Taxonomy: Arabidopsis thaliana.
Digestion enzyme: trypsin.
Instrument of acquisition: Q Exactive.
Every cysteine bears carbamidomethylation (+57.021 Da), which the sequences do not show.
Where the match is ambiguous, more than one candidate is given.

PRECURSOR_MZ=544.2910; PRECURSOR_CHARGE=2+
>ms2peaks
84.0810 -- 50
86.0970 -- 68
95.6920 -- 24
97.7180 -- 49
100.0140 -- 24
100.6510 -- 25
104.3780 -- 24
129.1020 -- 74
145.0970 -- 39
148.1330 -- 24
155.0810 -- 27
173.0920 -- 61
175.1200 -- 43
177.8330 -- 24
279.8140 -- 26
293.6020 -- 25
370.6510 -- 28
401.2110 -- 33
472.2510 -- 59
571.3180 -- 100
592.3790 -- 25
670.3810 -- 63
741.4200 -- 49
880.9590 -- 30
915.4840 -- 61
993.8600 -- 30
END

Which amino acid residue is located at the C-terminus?
Arginine, R.

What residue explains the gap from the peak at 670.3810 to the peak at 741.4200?
Gap 71.0390: alanine (A), residue mass 71.0371.

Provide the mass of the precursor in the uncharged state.
The value is 1086.567 Da, the product of (m/z − 1.00728) and 2.

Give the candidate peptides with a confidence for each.
ATSSAVVAPER
Certainty: very strong, 99%

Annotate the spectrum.
175.1200 is y1 | 401.2110 is y3 | 472.2510 is y4 | 571.3180 is y5 | 670.3810 is y6 | 741.4200 is y7 | 915.4840 is y9 | 173.0920 is b2 | 155.0810 is b2-H2O | 145.0970 is a2

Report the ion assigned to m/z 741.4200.
mz=741.4200; ion=y7; description=the last 7 residues (AVVAPER), charge 1+

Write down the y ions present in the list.
y1, y3, y4, y5, y6, y7 and y9.

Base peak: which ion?
The peak at m/z 571.3180 is the ion y5, which here means the last 5 residues (VAPER), charge 1+.